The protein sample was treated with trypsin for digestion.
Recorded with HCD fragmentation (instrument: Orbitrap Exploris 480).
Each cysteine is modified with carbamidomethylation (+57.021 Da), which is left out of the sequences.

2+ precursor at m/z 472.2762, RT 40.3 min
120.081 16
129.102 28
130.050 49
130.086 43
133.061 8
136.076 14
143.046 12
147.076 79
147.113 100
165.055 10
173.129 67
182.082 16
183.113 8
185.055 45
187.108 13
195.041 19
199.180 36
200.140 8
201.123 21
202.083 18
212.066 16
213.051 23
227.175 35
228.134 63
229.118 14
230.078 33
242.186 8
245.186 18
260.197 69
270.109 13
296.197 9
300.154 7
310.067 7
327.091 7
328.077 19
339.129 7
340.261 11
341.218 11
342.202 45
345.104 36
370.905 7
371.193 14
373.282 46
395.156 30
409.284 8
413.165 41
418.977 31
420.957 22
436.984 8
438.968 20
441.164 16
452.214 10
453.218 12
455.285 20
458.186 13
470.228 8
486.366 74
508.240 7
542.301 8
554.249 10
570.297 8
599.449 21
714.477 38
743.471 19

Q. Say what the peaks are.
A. y1 = 147.11, y2 = 260.20, y3 = 373.28, y4 = 486.37, y5 = 599.45, y6 = 714.48, b2 = 230.08, b3 = 345.10, b4 = 458.19, y1-H2O = 129.10, y1-NH3 = 130.09, y2-H2O = 242.19, b2-H2O = 212.07, b2-NH3 = 213.05, b3-H2O = 327.09, b3-NH3 = 328.08, b4-NH3 = 441.16, b5-NH3 = 554.25, a2 = 202.08, internal ILL = 340.26, internal DIL = 342.20, internal DILL = 455.29

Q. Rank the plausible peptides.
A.
- DNDILLIK: firm

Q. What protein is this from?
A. Trypsin-2 (PRSS2, P07478), residues 105 to 112; number of other genes with the same peptide: 1.

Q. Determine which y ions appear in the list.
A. y1, y2, y3, y4, y5 and y6.

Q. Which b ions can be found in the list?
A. b2, b3 and b4.